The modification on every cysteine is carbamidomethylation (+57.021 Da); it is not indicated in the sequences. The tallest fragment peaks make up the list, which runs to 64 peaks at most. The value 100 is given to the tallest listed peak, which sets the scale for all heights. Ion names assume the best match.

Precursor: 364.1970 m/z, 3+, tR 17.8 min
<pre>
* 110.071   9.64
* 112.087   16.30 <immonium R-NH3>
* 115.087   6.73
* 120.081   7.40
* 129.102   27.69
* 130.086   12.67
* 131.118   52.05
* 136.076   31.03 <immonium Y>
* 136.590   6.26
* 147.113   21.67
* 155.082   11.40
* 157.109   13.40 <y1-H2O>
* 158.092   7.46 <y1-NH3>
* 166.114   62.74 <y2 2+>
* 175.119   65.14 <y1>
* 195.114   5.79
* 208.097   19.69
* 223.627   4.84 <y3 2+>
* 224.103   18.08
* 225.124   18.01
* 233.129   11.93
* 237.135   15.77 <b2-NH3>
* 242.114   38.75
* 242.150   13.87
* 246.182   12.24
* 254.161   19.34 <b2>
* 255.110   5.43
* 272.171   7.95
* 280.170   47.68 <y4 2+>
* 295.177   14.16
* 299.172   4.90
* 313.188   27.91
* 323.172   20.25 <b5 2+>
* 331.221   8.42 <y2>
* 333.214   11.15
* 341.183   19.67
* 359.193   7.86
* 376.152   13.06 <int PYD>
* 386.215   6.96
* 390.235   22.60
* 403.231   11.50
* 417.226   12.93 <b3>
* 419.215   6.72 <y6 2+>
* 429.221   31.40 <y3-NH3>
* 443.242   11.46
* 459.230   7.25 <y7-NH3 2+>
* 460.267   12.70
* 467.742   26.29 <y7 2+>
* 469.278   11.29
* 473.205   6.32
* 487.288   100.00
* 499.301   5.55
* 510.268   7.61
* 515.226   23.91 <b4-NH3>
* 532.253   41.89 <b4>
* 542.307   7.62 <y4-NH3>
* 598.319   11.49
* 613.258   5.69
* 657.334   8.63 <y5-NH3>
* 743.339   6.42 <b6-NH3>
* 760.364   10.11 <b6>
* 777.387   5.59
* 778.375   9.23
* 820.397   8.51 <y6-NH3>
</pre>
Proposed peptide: RPYDLDRR
Estimated probability: 0.99
Next best: none
Mods: none
Formula: C46H75N17O14
Precursor error: +1.1 ppm
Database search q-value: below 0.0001
Neutral mass: 1089.569 Da
Order not shown by the fragments: none

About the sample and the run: Source organism: Homo sapiens. Recorded for this sample: strain: HEK293T; material: cells; genotype: overexpression of Flag-tagged Amuc_2172; treatment: bait: Flag-Amuc_2172; extract: anti-Flag immunoprecipitation. Protease for the digest: trypsin. Mass spectrometer: Orbitrap Fusion Lumos. Fragmentation method: HCD.